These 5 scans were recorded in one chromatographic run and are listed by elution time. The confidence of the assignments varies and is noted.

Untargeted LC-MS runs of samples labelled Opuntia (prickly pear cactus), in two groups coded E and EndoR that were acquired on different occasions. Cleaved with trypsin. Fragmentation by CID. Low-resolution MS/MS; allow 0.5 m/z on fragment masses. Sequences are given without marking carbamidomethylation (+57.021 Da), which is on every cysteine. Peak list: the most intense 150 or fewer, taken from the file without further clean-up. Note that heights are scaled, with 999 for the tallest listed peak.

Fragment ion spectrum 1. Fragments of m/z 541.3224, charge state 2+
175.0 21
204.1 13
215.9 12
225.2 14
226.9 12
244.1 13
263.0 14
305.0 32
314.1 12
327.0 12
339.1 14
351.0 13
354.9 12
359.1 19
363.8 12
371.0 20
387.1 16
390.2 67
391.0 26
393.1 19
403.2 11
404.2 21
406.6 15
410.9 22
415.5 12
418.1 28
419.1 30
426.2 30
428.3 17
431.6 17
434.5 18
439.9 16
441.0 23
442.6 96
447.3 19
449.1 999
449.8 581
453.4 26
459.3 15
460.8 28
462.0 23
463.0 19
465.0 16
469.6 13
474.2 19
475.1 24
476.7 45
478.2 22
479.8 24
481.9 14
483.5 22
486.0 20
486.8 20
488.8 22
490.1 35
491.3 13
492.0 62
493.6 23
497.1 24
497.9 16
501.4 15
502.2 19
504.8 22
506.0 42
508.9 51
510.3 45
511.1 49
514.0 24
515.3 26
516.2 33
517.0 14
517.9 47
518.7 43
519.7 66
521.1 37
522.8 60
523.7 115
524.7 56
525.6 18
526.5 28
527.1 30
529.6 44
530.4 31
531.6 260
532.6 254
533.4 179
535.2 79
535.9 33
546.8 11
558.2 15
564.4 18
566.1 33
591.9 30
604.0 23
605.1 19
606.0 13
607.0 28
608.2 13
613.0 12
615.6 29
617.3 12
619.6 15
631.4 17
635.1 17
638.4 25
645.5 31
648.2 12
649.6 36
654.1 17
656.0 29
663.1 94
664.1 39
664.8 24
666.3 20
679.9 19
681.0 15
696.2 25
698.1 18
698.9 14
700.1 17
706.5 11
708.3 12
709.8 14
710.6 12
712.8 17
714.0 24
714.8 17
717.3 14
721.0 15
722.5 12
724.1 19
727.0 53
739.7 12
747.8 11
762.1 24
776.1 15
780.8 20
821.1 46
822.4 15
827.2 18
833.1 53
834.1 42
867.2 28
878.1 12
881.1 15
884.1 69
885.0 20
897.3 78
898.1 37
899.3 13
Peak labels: none
Candidate: not identified

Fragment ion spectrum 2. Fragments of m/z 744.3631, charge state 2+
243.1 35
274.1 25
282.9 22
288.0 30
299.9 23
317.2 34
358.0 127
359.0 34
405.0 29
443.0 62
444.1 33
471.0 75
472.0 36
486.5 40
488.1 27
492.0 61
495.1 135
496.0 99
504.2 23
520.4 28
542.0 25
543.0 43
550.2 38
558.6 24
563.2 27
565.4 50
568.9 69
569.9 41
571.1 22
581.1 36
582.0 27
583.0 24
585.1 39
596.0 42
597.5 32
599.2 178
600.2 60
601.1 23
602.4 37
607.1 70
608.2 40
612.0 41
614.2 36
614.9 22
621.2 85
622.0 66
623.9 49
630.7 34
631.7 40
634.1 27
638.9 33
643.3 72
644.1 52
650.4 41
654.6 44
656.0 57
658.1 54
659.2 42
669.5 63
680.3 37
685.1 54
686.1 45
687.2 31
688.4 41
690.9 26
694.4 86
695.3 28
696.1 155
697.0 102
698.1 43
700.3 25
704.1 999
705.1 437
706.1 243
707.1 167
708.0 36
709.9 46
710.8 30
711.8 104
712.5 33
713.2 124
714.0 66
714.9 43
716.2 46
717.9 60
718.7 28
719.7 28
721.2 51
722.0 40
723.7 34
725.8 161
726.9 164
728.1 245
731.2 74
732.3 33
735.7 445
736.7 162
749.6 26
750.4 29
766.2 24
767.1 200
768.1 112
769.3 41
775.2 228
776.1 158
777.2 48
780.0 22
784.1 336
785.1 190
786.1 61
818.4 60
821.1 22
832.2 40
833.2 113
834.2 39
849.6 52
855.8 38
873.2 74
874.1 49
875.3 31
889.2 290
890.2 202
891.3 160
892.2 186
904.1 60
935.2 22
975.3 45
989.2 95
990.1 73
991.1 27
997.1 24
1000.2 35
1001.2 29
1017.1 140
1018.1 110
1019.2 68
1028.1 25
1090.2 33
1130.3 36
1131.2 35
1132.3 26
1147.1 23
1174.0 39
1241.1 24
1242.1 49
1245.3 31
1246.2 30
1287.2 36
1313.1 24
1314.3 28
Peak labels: none
Candidate: unidentified

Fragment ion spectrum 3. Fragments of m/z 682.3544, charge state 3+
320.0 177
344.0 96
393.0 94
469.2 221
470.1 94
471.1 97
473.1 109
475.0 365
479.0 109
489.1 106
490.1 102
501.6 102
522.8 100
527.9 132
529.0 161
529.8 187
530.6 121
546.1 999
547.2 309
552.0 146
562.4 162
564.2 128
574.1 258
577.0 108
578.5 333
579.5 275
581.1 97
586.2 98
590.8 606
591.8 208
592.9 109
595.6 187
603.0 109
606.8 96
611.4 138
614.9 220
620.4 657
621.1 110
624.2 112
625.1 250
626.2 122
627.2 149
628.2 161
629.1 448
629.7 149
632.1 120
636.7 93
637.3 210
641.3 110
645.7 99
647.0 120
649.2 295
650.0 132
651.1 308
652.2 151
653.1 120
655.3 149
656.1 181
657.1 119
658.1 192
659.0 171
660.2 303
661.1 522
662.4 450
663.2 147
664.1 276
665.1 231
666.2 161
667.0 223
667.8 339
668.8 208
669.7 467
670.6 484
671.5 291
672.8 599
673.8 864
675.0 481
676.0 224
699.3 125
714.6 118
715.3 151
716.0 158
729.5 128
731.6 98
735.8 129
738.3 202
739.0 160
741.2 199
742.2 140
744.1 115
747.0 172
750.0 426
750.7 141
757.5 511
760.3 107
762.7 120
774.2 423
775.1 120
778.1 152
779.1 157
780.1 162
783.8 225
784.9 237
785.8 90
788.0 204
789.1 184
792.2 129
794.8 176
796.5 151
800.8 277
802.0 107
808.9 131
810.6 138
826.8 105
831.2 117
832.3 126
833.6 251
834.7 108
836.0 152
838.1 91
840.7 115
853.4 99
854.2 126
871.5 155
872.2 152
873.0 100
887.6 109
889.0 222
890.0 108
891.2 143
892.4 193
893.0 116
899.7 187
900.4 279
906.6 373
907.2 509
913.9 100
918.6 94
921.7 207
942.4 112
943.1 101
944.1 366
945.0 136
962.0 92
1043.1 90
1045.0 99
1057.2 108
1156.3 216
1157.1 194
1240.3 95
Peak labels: 489.1 y(4), 546.1 y(5) +G, 921.7 y(18)^2+, 831.2 b(9), 944.1 b(10) +L, 1057.2 b(11) +L, 1156.3 b(12) +V, 578.5 b(12)^2+, 629.1 b(13)^2+ +T, 750.0 b(15)^2+ +IE, 900.4 b(18)^2+ +GNE, 620.4 b(13)-H2O^2+, 529.0 b(11)^2+ or y(5)-NH3, 547.2 y(5) isotope, 945.0 b(10) isotope, 1157.1 b(12) isotope
Candidate: TTADTAGNVLLVTIEGNEAR
Posterior probability: 45%
Alternative assignments: another sequence or form (55%)

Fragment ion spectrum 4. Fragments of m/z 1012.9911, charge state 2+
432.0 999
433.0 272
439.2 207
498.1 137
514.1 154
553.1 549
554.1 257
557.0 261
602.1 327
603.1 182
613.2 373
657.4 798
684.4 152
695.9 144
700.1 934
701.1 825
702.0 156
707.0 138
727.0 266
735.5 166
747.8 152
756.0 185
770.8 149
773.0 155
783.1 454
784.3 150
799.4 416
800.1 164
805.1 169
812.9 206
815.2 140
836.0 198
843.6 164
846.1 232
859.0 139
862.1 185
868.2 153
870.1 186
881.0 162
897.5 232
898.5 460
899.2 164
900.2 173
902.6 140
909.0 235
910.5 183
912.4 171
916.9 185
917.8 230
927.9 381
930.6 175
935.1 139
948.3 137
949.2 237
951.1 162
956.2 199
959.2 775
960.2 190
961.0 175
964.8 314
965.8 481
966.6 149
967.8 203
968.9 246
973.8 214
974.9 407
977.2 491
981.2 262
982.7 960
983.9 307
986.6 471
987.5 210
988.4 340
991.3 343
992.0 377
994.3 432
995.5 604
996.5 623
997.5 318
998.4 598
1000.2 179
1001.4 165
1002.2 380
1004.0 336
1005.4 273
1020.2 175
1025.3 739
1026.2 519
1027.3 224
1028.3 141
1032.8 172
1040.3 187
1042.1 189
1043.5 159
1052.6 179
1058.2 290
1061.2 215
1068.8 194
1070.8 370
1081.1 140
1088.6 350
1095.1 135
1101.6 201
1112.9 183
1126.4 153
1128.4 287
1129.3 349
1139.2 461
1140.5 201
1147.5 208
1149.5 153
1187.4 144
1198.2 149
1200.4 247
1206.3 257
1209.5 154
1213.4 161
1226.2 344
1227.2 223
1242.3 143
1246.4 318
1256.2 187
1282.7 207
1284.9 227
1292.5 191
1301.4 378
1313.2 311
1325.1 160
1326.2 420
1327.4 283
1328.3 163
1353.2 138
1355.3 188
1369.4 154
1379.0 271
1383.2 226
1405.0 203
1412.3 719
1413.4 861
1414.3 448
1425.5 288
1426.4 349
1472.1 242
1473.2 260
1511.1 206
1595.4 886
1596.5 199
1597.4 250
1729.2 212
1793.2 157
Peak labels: 553.1 y(4), 700.1 y(5) +F, 1025.3 y(8) +PDI, 1139.2 y(9) +N, 1226.2 y(10) +S, 1355.3 y(11) +E, 1412.3 y(12) +G, 514.1 b(4), 613.2 b(5) +V, 799.4 b(7) +GE, 1000.2 b(9) +SN, 868.2 b(8)-H2O, 1004.0 prec-H2O^2+, 554.1 y(4) isotope, 1026.2 y(8) isotope, 1227.2 y(10) isotope
Candidate: WVLDVGESNPDIFYTNR
Posterior probability: 70%
Alternative assignments: another sequence or form (30%)

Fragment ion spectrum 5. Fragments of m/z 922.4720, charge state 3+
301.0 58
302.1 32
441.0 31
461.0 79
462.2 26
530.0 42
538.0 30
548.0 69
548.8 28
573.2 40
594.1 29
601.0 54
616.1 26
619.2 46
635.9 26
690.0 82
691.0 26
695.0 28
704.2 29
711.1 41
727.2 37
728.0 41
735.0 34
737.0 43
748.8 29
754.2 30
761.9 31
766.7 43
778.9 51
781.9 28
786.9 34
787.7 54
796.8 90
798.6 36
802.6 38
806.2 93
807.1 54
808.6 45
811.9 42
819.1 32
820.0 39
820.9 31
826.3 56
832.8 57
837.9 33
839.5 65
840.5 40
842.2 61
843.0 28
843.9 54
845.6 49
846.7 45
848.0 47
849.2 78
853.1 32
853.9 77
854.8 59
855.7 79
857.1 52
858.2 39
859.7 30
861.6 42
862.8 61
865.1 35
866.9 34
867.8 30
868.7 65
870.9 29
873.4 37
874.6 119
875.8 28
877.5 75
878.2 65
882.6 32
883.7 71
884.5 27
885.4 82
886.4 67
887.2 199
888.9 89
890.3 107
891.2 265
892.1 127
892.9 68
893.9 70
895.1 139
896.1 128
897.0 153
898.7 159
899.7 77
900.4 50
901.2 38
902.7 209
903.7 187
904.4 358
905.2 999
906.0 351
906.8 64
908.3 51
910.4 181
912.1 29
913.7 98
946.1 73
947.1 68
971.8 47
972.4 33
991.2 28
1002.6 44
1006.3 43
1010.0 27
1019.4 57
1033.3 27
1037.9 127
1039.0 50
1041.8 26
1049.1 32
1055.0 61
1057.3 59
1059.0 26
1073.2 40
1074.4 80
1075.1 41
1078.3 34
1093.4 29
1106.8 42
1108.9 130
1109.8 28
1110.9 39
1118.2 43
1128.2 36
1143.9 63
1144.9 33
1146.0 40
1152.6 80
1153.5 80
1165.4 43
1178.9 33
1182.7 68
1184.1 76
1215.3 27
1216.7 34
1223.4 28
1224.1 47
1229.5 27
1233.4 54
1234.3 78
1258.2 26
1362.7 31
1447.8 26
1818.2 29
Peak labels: none
Candidate: none found